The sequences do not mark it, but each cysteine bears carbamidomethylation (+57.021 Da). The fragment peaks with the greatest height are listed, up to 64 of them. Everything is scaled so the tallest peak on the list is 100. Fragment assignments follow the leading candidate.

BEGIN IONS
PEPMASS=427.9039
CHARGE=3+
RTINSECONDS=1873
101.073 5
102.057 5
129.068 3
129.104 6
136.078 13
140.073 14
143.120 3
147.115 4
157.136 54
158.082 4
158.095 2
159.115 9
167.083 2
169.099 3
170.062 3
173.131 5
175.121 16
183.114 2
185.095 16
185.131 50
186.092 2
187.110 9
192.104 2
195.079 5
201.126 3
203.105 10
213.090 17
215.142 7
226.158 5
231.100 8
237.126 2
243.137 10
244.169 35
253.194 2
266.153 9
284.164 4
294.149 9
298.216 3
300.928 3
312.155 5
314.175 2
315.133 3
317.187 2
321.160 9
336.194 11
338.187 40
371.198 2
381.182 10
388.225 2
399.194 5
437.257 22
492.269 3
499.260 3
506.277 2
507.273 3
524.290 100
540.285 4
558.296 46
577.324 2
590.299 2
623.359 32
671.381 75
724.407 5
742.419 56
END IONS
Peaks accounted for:
147.115: y1 +K
492.269: y8²⁺
577.324: y10²⁺ +GI
129.068: b2 +GA
540.285: y9-NH3²⁺
101.073: a2
158.095: a3
136.078: immonium Y
Call: GAGISETYTVRK (likely)
Measured neutral mass: 1280.690 Da

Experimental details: Conditions of this sample: material: bacterial cells; medium: meat simulation medium; time: exponential growth phase. The digest was prepared with trypsin. Fragmentation was carried out by HCD, with Q Exactive HF-X as the instrument.